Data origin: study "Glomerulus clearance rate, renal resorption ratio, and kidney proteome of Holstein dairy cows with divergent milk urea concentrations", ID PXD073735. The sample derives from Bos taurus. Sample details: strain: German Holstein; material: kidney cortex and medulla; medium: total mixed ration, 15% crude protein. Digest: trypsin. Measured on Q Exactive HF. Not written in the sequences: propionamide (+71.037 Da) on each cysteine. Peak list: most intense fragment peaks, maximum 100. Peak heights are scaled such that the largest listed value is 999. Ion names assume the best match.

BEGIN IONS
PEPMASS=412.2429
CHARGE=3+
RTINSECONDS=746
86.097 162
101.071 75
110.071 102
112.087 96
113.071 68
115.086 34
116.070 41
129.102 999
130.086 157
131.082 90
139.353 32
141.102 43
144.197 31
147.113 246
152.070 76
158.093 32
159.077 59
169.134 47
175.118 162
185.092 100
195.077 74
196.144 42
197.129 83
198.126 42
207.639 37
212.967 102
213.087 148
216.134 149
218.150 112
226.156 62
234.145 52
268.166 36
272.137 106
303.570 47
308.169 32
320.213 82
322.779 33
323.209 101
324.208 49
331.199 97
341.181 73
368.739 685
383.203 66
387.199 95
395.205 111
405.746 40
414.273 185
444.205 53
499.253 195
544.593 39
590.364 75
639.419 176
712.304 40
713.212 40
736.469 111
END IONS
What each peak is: y_1 147.113, y_2 218.150, y_4 414.273, y_4++ 207.639, y_6 639.419, y_6++ 320.213, y_7 736.469, y_7++ 368.739, b_2 159.077, b_5 499.253, y_1-H2O 129.102, y_1-NH3 130.086, a_2 131.082, int(PVA) 268.166, int(PPK) 323.209, int(KPD) 341.181, int(PPKPVA) 590.364
Plausible peptides:
#1 ASKPDPPKPVAK - very high, 99%
Modified residues: none; Molecular formula: C56H95N15O16; Monoisotopic mass: 1233.7081 Da; Matched intensity: 56%; From protein: Adenylyl cyclase-associated protein 1 (CAP1, Q3SYV4); Protein's organism: Bos taurus; Measured neutral mass: 1233.707 Da